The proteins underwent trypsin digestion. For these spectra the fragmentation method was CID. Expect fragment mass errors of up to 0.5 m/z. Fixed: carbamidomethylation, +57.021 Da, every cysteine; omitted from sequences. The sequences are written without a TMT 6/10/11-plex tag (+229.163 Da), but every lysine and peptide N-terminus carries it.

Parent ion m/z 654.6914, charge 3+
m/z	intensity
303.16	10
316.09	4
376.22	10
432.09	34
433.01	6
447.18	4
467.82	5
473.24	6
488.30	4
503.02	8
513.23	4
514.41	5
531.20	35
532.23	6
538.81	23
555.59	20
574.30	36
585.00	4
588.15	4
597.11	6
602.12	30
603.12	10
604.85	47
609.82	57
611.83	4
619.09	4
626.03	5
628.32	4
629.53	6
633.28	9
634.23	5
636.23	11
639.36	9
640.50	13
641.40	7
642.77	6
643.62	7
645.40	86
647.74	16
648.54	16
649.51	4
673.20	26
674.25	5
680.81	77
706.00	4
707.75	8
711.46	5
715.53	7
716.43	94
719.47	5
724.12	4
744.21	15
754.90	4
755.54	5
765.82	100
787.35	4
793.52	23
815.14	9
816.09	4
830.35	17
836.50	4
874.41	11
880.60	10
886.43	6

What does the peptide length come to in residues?
19 residues long.

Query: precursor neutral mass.
1961.052 Da, which is the difference m/z − 1.00728 multiplied by 3.

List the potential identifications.
YGLSAAAAAAAAAAAVEQR
Conf.: high
Runners-up: -

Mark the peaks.
y2 303.16; y3 432.09; y3 13C 433.01; b9 2+ 503.02; y4 531.20; y4 13C 532.23; b10 2+ 538.81; b11 2+ 574.30; y5 602.12; y5 13C 603.12; b12 2+ 609.82; b13-H2O 2+ 636.23; b13 2+ 645.40; y15-H2O 2+ 647.74; y6 673.20; y6 13C 674.25; b14 2+ 680.81; b15 2+ 716.43; y7 744.21; b16 2+ 765.82; y8 815.14; y8 13C 816.09; b17 2+ 830.35; y9 886.43

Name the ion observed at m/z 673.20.
Ion: y6. m/z: 673.20. Corresponds to the last 6 residues (AAVEQR), charge 1+.

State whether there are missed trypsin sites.
Count: 0.